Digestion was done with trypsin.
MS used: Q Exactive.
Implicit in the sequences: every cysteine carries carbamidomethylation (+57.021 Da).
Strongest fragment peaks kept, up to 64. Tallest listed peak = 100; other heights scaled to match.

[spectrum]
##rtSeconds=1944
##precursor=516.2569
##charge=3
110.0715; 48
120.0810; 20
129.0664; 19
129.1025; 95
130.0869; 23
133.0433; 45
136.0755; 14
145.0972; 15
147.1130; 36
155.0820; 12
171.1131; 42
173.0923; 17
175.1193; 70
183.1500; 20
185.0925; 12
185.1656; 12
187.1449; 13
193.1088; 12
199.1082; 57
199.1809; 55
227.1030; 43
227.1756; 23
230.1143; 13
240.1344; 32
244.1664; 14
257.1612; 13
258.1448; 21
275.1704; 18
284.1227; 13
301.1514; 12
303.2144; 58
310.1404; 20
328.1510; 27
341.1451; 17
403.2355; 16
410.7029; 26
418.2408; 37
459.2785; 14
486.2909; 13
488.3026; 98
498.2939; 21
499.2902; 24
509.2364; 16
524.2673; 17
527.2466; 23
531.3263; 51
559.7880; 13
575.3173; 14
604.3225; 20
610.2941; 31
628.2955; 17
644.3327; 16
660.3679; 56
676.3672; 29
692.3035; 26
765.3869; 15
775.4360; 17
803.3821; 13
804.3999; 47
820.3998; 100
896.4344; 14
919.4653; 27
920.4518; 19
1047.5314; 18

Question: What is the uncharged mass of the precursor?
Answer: A neutral mass of 1545.749 Da follows from (m/z − 1.00728) × 3.

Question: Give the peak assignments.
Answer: 147.11: y(1) +K, 303.21: y(2) +R, 418.24: y(3) +D, 531.33: y(4) +L, 660.37: y(5) +E, 820.40: y(6) +C, 410.70: y(6)++, 919.47: y(7) +V, 1047.53: y(9) +GA, 524.27: y(9)++, 559.79: y(10)++ +A, 199.11: b(2) +TP, 328.15: b(3) +E, 628.30: b(7), 129.10: y(1)-H2O, 130.09: y(1)-NH3, 257.16: y(4)-H2O++, 310.14: b(3)-H2O, 171.11: a(2), 230.11: int TAG, 301.15: int TAGA, 527.25: int PETAGA, 133.04: immonium C(cam)

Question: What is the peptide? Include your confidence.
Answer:
* TPETAGAVCELDRK: 0.99

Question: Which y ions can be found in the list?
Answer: y1, y2, y3, y4, y5, y6, y7, y9 and y10.